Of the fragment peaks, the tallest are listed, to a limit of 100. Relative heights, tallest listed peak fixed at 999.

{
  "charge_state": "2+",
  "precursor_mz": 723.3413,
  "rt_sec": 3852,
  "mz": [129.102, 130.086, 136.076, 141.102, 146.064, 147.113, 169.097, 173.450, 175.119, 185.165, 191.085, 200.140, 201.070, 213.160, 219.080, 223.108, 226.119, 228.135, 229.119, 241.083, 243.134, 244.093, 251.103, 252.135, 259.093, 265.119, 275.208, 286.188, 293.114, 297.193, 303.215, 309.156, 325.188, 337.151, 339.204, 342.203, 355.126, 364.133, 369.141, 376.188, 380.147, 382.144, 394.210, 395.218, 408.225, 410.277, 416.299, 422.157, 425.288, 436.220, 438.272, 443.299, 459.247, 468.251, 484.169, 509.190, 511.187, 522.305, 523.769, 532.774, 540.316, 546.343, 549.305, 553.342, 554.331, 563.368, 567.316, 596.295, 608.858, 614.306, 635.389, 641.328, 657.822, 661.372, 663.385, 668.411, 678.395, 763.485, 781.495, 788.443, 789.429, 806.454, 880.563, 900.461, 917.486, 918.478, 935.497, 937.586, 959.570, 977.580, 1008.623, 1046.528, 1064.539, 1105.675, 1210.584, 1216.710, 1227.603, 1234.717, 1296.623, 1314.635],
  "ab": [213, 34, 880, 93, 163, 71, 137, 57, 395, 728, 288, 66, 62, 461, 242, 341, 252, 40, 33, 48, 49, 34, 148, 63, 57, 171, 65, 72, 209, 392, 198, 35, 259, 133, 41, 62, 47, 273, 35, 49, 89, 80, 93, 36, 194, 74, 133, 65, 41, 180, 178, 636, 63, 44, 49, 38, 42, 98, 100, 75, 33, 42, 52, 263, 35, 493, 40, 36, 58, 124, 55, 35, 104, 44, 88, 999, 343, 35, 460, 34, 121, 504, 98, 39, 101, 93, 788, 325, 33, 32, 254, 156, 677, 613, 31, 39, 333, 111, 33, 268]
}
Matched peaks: 175.12 -> y1; 303.22 -> y2; 416.30 -> y3; 563.37 -> y4; 678.40 -> y5; 806.45 -> y6; 935.50 -> y7; 468.25 -> y7^2+; 1064.54 -> y8; 532.77 -> y8^2+; 1227.60 -> y9; 614.31 -> y9^2+; 1314.64 -> y10; 657.82 -> y10^2+; 219.08 -> b2; 382.14 -> b3; 511.19 -> b4; 286.19 -> y2-17; 546.34 -> y4-17; 661.37 -> y5-17; 788.44 -> y6-18; 789.43 -> y6-17; 395.22 -> y6-17^2+; 917.49 -> y7-18; 918.48 -> y7-17; 459.25 -> y7-18^2+; 1046.53 -> y8-18; 523.77 -> y8-18^2+; 1210.58 -> y9-17; 1296.62 -> y10-18; 201.07 -> b2-18; 364.13 -> b3-18; 191.09 -> a2; 223.11 -> int SY-28; 241.08 -> int EE-18; 244.09 -> int QD; 251.10 -> int SY; 259.09 -> int EE; 265.12 -> int YE-28; 293.11 -> int YE; 376.19 -> int DFI; 380.15 -> int SYE; 422.16 -> int YEE; 509.19 -> int SYEE; 136.08 -> Imm-Y
Peptide: MSYEEQDFIKR
Est. probability: 99%
Mods: none
Formula: C63H96N16O21S
Monoisotopic mass: 1444.6657 Da
Error: +1.6 ppm
Matched intensity: 49%
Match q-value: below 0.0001
From protein: Uncharacterized protein (HMPREF0397_1246, D5RDG1)
Organism: Fusobacterium nucleatum
Another precursor seems to contribute: VIEPAGVLPQPAKK (2+, m/z 723.94): 147.11 -> y1; 213.16 -> b2; 275.21 -> y2; 342.20 -> b3; 443.30 -> y4; 567.32 -> b6; 668.41 -> y6; 781.50 -> y7; 880.56 -> y8; 937.59 -> y9; 1008.62 -> y10; 1105.68 -> y11; 1234.72 -> y12

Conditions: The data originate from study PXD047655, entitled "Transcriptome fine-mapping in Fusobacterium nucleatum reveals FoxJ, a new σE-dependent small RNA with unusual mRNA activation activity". Biological source: Fusobacterium nucleatum subsp. nucleatum ATCC 23726. Recorded for this sample: strain: ATCC 23726; material: cells; genome: NZ_CP028109.1. Enzymatic digestion was performed using trypsin. How were the spectra acquired? On Orbitrap Fusion, using HCD.